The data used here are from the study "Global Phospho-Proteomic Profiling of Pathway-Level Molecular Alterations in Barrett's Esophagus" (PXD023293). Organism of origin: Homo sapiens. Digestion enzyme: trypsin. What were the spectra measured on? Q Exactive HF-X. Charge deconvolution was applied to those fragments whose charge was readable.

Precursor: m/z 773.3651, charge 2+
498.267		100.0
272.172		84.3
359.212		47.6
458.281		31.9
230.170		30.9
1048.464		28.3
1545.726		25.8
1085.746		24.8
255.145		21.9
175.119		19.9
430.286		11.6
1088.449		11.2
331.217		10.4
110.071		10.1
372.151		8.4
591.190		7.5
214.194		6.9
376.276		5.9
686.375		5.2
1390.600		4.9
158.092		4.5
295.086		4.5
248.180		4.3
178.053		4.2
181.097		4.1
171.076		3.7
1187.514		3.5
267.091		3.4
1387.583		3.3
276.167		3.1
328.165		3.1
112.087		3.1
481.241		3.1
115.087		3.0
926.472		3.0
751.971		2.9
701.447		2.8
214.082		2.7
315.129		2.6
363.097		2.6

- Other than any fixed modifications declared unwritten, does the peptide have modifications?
  Yes. Modification list: a TMT 6/10/11-plex tag on the N-terminus and carbamidomethylation on C5.

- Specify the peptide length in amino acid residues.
  It contains 11 residues.

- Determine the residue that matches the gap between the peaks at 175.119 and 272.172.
  The gap is 97.053, which matches proline (P), residue mass 97.053.

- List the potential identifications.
  [+229.1629]-EVPMC[+57.0215]SDPEPR [very strong, 99%]

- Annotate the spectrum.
  112.087 [imm(R-NH3)], 158.092 [y1-NH3], 175.119 [y1], 230.170 [intact tag], 255.145 [y2-NH3], 272.172 [y2], 331.217 [a1], 359.212 [b1], 363.097 [internal-C[+57.0215]SD], 430.286 [a2], 458.281 [b2], 481.241 [y4-NH3], 498.267 [y4], 591.190 [internal-PMC[+57.0215]SD], 686.375 [b4], 1048.464 [b7], 1088.449 [y9], 1187.514 [y10], 1545.726 [parent]